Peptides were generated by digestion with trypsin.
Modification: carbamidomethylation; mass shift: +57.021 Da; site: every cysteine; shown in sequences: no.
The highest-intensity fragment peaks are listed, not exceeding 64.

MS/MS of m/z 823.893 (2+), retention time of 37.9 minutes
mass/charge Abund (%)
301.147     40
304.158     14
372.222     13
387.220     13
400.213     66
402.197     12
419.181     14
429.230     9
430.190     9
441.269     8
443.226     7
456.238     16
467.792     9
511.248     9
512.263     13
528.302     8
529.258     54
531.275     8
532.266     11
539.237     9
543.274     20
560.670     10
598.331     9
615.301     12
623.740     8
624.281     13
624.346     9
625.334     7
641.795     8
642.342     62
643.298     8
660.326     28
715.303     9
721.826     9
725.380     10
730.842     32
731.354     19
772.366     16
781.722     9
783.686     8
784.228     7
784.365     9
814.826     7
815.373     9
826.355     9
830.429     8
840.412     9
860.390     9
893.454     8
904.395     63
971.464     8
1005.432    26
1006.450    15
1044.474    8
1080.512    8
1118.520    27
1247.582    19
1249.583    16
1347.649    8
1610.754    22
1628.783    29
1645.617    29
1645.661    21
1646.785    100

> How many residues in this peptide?
14 residues in total.

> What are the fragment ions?
y2 +ER (304.16), y3 +D (419.18), y4 +L (532.27), y5 +Q (660.33), y7 +DE (904.40), y8 +T (1005.43), y9 +L (1118.52), y10 +E (1247.58), y10(2+) (624.28), y12(2+) +NV (730.84), b3 +SVN (301.15), b4 +V (400.21), b5 +E (529.26), b6 +L (642.34), y5-NH3 (643.30), y12-H2O(2+) (721.83), b5-H2O (511.25), b6-H2O (624.35), b7-H2O (725.38), b8-H2O (840.41), a4 (372.22), parent-NH3(2+) (815.37), int(NVEL) (456.24)

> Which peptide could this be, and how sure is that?
SVNVELTDEQLDER
Match confidence: 0.99

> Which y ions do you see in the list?
y2, y3, y4, y5, y7, y8, y9, y10 and y12.